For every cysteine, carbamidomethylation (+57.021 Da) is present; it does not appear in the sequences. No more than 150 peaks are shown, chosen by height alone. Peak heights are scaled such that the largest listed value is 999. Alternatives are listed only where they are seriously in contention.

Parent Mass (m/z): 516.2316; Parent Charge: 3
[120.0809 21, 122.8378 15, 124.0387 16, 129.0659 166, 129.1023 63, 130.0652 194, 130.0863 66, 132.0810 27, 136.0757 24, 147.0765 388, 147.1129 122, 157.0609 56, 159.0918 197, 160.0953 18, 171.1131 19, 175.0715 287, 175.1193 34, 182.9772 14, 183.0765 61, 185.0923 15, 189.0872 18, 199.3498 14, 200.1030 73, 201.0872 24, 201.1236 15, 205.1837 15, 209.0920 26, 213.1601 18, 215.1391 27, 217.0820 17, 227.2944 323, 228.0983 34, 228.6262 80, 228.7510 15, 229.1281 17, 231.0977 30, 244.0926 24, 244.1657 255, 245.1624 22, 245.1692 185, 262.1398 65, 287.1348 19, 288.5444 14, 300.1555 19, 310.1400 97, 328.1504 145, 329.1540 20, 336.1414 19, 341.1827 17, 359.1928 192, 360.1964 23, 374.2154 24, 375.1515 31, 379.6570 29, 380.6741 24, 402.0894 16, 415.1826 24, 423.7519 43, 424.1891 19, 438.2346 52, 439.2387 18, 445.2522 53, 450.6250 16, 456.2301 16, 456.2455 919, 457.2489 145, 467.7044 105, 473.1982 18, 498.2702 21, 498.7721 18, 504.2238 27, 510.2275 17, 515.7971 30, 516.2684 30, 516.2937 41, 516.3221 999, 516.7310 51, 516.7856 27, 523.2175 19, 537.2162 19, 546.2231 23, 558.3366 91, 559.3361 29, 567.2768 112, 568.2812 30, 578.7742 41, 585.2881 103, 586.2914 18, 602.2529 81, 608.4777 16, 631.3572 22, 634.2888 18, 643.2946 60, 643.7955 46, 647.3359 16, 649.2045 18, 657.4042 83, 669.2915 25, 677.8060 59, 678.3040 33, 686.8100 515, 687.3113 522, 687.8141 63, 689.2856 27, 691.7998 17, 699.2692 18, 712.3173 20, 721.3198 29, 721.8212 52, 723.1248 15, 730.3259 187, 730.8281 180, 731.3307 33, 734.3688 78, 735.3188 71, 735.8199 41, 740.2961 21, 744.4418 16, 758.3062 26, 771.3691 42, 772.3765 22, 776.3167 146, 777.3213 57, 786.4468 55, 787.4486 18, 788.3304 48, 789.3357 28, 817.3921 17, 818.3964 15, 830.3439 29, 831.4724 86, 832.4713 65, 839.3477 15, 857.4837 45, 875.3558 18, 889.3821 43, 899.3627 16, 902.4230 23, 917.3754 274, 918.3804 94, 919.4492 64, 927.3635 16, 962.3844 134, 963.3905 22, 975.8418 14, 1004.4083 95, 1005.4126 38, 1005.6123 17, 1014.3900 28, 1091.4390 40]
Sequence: SSSERNDWEPPDK [confident, 99%]
Modifications: none
Formula: C64H95N19O26
Calculated mass: 1545.6696 Da
Precursor error: +2.2 ppm
Species: Homo sapiens
Residues the ladder does not order: R5-D7
Annotation: 147.1129 [y1+] | 262.1398 [y2+] | 359.1928 [y3+] | 456.2455 [y4+] | 228.6262 [y4++] | 585.2881 [y5+] | 771.3691 [y6+] | 578.7742 [y9++] | 643.2946 [y10++] | 686.8100 [y11++] | 730.3259 [y12++] | 175.0715 [b2+] | 776.3167 [b7+] | 1091.4390 [b9+] | 546.2231 [b9++] | 129.1023 [y1-H2O+] | 130.0863 [y1-NH3+] | 341.1827 [y3-H2O+] | 438.2346 [y4-H2O+] | 567.2768 [y5-H2O+] | 634.2888 [y10-H2O++] | 677.8060 [y11-H2O++] | 721.3198 [y12-H2O++] | 157.0609 [b2-H2O+] | 244.0926 [b3-H2O+] | 758.3062 [b7-H2O+] | 379.6570 [b7-H2O++] | 537.2162 [b9-H2O++] | 147.0765 [a2+] | 510.2275 [parent-H2O+++] | 189.0872 [int(SE-CO)] | 217.0820 [int(SE)] | 310.1400 [int(PPD)] | 159.0918 [W immonium] | 160.0953 [W immonium iso1] | 229.1281 [y4++ iso1] | 360.1964 [y3+ iso1] | 439.2387 [y4-H2O+ iso1] | 457.2489 [y4+ iso1] | 568.2812 [y5-H2O+ iso1] | 586.2914 [y5+ iso1] | 643.7955 [y10++ iso1] | 678.3040 [y11-H2O++ iso1] | 687.3113 [y11++ iso1] | 687.8141 [y11++ iso2] | 730.8281 [y12++ iso1] | 731.3307 [y12++ iso2] | 772.3765 [y6+ iso1] | 777.3213 [b7+ iso1]
Probable co-eluting peptide: SSAEVIAQAR [z=2] - 175.1193 [y1+] | 374.2154 [y3+] | 375.1515 [b4+] | 445.2522 [y4+] | 558.3366 [y5+] | 657.4042 [y6+] | 786.4468 [y7+] | 857.4837 [y8+]

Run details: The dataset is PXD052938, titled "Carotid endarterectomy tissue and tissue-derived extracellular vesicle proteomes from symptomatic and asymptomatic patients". Origin (species): Homo sapiens. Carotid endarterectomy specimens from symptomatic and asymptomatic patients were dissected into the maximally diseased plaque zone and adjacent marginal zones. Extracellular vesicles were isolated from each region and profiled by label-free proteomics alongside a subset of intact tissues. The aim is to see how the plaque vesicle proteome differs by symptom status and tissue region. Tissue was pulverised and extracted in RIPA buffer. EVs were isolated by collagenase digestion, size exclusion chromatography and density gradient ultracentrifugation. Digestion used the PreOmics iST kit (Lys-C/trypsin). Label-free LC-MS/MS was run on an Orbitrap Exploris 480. Enzyme: trypsin. MS2 spectra: HCD, acquired on Orbitrap Exploris 480.